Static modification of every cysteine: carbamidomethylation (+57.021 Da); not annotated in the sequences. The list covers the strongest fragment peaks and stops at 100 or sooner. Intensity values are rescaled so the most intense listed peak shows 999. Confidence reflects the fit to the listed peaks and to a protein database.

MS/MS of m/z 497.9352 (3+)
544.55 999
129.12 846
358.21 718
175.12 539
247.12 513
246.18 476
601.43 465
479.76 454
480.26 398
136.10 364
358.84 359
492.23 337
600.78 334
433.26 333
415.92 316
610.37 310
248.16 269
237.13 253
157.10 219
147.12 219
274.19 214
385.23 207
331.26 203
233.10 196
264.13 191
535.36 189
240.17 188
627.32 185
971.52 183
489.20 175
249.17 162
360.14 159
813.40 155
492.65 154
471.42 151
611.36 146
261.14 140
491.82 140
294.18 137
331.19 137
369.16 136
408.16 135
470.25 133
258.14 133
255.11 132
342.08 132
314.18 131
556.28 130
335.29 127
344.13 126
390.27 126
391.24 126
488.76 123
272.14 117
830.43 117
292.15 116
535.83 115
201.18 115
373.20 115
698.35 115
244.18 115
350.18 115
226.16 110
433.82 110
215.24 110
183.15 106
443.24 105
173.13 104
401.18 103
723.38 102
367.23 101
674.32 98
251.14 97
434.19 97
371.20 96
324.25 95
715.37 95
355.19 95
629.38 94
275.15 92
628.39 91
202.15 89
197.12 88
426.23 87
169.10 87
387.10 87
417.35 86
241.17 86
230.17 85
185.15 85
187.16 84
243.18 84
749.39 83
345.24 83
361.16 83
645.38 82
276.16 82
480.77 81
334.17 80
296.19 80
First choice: QYIEKDAALERR
Conf.: 0.99
Modifications: none | Theoretical neutral mass: 1490.7841 Da | Share of listed intensity explained: 26% | Bonds covered: 7 of 11 | Protein: Chaperone protein ClpB (clpB, P63285) | Residues: 321-332 | Neutral mass: 1490.784 Da | Stretches of unproven order: Q1-Y2, A7-E10
Peak assignments: 136.10 -> immonium Y | 175.12 -> y1 | 264.13 -> a2 | 292.15 -> b2 | 331.26 -> y2 | 358.21 -> y6 2+ | 415.92 -> y7 2+ | 479.76 -> y8 2+ | 492.23 -> p-H2O 3+ | 544.55 -> y9 2+ | 600.78 -> y10 2+ | 715.37 -> y6 | 830.43 -> y7

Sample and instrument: The specimen is from Escherichia coli. Proteins were cut into peptides with trypsin. Instrument = Orbitrap Fusion Lumos. Expect fragment mass errors of up to 0.5 m/z.